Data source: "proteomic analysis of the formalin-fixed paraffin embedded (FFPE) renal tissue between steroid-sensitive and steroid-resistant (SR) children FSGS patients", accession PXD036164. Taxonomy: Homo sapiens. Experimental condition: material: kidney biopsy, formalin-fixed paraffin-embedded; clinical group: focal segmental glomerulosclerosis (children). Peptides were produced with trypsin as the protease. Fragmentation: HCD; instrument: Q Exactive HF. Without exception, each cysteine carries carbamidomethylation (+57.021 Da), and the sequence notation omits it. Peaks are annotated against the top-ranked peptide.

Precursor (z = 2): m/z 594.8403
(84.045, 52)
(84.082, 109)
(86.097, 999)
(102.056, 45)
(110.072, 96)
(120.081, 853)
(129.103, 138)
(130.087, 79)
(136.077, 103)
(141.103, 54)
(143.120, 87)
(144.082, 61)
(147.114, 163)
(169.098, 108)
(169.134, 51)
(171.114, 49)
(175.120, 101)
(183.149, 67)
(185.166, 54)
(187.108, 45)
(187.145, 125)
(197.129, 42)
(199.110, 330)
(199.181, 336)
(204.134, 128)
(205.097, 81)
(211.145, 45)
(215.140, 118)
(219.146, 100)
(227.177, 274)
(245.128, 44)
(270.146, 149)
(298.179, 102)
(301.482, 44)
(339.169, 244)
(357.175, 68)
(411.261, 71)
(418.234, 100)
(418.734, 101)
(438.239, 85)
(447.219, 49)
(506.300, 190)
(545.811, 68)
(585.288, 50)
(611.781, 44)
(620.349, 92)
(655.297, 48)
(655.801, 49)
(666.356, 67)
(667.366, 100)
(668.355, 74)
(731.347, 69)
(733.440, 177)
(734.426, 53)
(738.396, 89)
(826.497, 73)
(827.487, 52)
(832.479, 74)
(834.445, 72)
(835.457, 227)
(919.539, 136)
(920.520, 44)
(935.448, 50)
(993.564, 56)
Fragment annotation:
86.097: imm(L/I)
199.110: b2
339.169: b4-H2O
506.300: y4
733.440: y6
147.114: y1
270.146: b3
129.103: y1-H2O
919.539: y8
84.082: imm(K-NH3)
136.077: imm(Y)
620.349: y5
438.239: b5-H2O
130.087: y1-NH3
832.479: y7
357.175: b4
666.356: b7-NH3
171.114: a2
Assignment: (fo)-VAASVLNPYVK 85%; alternatively something unlisted 15%
Molecular formula: C55H89N13O16
Theoretical neutral mass: 1187.6550 Da
Precursor mass error: +9.3 ppm
Share of listed intensity explained: 41%
Bonds covered: 7 of 10
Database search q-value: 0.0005
Source protein: ATP synthase peripheral stalk subunit OSCP, mitochondrial (ATP5PO, P48047)
Protein's organism: Homo sapiens